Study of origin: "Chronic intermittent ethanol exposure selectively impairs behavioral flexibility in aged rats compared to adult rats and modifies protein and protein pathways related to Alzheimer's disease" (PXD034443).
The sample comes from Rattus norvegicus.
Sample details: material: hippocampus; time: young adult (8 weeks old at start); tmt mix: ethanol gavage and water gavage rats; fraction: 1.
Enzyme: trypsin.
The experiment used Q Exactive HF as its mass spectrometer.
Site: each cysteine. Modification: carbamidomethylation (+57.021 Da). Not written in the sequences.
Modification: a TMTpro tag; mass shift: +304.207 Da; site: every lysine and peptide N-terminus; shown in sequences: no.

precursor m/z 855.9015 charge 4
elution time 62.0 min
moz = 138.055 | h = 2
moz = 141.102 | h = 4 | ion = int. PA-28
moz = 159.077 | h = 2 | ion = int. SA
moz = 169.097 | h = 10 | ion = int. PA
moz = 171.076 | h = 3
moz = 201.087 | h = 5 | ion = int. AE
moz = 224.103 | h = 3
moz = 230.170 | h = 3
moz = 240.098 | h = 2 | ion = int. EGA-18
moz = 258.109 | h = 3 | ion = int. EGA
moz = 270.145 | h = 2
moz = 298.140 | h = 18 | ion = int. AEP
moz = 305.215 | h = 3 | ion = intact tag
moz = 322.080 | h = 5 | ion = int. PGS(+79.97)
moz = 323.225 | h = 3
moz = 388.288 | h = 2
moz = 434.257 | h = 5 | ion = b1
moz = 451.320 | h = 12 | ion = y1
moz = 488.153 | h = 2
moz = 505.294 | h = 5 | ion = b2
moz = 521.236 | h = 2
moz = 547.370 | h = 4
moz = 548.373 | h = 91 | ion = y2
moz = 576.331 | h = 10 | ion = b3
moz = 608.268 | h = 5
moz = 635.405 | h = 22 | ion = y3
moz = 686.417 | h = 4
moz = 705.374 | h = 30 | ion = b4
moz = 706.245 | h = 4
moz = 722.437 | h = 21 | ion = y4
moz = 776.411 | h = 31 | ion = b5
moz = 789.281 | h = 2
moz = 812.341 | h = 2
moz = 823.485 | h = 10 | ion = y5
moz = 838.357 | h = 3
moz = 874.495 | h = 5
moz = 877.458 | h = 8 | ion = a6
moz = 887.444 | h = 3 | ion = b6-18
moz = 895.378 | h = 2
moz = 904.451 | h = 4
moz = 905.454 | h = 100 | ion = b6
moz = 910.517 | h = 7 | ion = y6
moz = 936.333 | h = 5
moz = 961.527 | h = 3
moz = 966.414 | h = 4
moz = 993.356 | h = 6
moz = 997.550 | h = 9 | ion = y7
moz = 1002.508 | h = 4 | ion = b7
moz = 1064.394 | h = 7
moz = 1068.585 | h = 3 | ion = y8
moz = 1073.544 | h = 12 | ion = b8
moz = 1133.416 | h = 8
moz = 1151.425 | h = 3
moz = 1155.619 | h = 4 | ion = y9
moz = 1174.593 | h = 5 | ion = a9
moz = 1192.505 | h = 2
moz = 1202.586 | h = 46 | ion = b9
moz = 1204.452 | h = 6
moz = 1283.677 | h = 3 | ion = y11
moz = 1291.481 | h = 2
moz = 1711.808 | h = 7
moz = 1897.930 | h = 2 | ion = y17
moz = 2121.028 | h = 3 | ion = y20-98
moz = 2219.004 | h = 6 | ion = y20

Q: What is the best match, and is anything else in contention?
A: EAAEAEPAEPGS(+79.97)PSAETEGASASSTSSPK, probability 90% / EAAEAEPAEPGSPS(+79.97)AETEGASASSTSSPK, probability 5%
Localization is not certain.

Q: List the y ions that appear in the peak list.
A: y1, y2, y3, y4, y5, y6, y7, y8, y9, y11, y17 and y20.